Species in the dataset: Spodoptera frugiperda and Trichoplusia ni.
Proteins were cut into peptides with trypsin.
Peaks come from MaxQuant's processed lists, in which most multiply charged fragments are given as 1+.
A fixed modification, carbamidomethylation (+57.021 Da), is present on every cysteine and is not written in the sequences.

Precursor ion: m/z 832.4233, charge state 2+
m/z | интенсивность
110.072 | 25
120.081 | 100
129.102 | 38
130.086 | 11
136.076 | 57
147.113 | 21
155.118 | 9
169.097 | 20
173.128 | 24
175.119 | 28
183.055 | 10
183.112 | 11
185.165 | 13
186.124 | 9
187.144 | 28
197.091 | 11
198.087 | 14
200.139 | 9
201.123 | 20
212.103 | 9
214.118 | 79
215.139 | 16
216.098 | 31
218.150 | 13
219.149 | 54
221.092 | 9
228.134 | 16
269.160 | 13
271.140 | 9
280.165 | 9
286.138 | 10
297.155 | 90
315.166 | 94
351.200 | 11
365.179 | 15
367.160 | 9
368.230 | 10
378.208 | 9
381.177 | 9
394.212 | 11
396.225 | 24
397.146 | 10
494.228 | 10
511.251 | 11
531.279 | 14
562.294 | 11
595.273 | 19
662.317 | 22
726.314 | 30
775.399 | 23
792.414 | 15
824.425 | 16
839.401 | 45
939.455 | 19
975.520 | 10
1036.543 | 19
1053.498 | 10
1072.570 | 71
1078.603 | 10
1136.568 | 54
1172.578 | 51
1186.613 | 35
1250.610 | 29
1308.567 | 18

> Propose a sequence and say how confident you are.
VNTVNPTVIMTEM(ox)AK (confidence 99%)

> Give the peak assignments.
147.113	y1+
218.150	y2+
494.228	y4+
595.273	y5+
726.314	y6+
839.401	y7+
1136.568	y10+
1250.610	y11+
214.118	b2+
315.166	b3+
129.102	y1-H2O+
130.086	y1-NH3+
200.139	y2-H2O+
201.123	y2-NH3+
531.279	y5-CH4SO+
662.317	y6-CH4SO+
775.399	y7-CH4SO+
975.520	y9-CH4SO+
1072.570	y10-CH4SO+
1186.613	y11-CH4SO+
197.091	b2-NH3+
297.155	b3-H2O+
396.225	b4-H2O+
511.251	b5-NH3+
186.124	a2+